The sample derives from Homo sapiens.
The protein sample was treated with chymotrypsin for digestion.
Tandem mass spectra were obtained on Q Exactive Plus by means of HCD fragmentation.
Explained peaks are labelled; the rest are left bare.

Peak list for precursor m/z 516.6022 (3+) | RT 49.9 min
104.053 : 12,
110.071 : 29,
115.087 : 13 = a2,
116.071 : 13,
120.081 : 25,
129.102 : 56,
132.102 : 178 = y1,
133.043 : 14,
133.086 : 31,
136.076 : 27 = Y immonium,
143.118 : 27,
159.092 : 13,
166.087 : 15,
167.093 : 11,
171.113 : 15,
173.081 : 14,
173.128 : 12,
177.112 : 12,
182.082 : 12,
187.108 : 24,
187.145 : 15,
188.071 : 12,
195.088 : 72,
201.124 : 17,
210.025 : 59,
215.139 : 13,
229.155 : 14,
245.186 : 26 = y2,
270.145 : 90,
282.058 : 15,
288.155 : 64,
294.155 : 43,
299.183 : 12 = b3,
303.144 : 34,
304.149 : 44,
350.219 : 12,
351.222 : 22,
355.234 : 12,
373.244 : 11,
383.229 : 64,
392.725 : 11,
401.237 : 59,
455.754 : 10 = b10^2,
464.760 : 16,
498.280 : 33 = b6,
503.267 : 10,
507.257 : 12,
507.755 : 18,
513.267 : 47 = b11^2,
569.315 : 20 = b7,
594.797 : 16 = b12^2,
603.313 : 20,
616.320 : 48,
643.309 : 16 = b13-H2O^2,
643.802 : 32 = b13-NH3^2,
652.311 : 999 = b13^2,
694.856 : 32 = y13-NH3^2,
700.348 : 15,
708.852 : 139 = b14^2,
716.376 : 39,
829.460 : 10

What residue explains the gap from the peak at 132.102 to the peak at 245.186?
The peaks are 113.084 apart, matching leucine or isoleucine (L/I) with residue mass 113.084.

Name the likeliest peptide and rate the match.
AARGAAAGQRDYDLL (99%)

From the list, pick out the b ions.
b3, b6, b7, b10, b11, b12, b13 and b14.

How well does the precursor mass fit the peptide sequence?
Error in ppm: -0.3 (calculated m/z 516.6023).